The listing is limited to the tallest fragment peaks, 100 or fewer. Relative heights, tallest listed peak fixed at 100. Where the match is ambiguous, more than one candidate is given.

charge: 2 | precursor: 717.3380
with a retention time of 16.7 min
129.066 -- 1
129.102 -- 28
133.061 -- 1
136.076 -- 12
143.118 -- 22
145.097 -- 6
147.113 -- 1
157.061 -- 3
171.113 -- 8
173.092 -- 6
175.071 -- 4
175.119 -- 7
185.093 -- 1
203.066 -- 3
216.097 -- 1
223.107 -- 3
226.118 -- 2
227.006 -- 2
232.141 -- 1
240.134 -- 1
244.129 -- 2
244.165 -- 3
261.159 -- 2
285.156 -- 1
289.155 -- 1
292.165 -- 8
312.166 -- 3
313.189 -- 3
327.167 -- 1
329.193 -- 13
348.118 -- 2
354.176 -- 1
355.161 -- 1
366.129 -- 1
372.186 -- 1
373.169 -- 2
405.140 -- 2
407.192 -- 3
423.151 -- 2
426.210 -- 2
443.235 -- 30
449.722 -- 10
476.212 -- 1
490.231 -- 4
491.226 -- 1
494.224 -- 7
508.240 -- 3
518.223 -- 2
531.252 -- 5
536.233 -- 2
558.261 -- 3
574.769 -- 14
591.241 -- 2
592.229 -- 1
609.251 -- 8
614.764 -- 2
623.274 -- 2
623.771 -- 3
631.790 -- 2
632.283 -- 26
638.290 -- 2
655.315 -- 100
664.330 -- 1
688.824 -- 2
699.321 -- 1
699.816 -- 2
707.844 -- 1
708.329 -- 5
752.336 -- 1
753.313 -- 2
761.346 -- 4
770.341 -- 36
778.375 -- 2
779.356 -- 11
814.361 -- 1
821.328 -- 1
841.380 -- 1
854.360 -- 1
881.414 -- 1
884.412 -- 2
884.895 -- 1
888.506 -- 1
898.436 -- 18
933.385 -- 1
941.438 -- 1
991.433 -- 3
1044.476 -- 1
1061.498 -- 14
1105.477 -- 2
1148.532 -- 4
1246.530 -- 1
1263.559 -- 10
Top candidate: GLN[Deamidated]SYKDPDNPGR
Match confidence: firm, 99%
Mods: deamidation on N3
Formula: C60H92N18O23
Mass error: +2.2 ppm
Source protein: Histone acetyltransferase KAT6A (KAT6A, Q92794)
Species: Homo sapiens
Assigned peaks: y1 175.119; y2 232.141; y3 329.193; y4 443.235; y5 558.261; y6 655.315; y7 770.341; y8 898.436; y8++ 449.722; y9 1061.498; y9++ 531.252; y10 1148.532; y10++ 574.769; y11 1263.559; y11++ 632.283; y12++ 688.824; b2 171.113; b4 373.169; b5 536.233; b6 664.330; b7 779.356; b9 991.433; b10 1105.477; y3-NH3 312.166; y4-NH3 426.210; y6-NH3 638.290; y7-H2O 752.336; y7-NH3 753.313; y8-NH3 881.414; y9-NH3 1044.476; y11-NH3 1246.530; y11-H2O++ 623.274; y11-NH3++ 623.771; b4-H2O 355.161; b5-H2O 518.223; b7-H2O 761.346; a2 143.118; a5 508.240; precursor-H2O++ 708.329; int N[Deamidated]S-CO 175.071; int N[Deamidated]S 203.066; int KD 244.129; int YK 292.165; int N[Deamidated]SY-H2O 348.118; int N[Deamidated]SY 366.129; int YKD 407.192; int N[Deamidated]SYK 494.224; immonium Y 136.076

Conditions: Source organism: Homo sapiens. Enzyme used for proteolysis: trypsin. The peptide ions were fragmented by HCD; the mass spectrometer was Orbitrap Exploris 480.